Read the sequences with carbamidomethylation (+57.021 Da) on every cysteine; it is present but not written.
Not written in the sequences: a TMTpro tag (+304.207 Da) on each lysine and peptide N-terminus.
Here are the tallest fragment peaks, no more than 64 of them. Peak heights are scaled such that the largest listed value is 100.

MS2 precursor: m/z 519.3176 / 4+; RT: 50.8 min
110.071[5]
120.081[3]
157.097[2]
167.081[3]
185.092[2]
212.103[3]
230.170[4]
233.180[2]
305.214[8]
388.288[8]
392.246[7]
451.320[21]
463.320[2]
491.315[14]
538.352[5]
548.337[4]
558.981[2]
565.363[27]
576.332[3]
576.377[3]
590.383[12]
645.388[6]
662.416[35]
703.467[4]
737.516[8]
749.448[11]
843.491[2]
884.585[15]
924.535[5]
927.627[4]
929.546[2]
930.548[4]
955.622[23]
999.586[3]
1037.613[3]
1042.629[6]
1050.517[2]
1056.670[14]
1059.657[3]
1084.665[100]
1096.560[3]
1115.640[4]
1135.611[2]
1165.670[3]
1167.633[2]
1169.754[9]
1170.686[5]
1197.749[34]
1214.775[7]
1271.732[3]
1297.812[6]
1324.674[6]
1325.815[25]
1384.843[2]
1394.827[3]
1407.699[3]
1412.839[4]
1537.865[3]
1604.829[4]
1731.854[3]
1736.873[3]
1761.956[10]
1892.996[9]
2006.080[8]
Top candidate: KFAELQSPNK
Est. probability: 0.99
Modified residues: only the fixed ones | Calculated monoisotopic mass: 2073.2404 Da | Precursor error: +0.4 ppm | Intensity explained: 68% | Neutral mass: 2073.241 Da
Assigned peaks:
ion	m/z
immonium F	120.081
internal-SP-CO	157.097
internal-SP-H2O	167.081
internal-SP	185.092
internal-PN	212.103
tag ion	305.214
y1	451.320
y2-NH3	548.337
y2	565.363
y3-NH3	645.388
y3	662.416
b1	737.516
y4	749.448
b2	884.585
a3	927.627
b3	955.622
a4	1056.670
b4	1084.665
a5	1169.754
b5	1197.749
a6	1297.812
b6	1325.815
a7	1384.843
b7-H2O	1394.827
b7	1412.839

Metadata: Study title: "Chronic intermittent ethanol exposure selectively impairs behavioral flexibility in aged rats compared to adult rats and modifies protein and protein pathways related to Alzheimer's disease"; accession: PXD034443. Source species: Rattus norvegicus. Experimental condition: material: hippocampus; time: young adult (8 weeks old at start); tmt mix: ethanol gavage and water gavage rats; fraction: 16. The sample was digested using trypsin. The measurements were made on Q Exactive HF.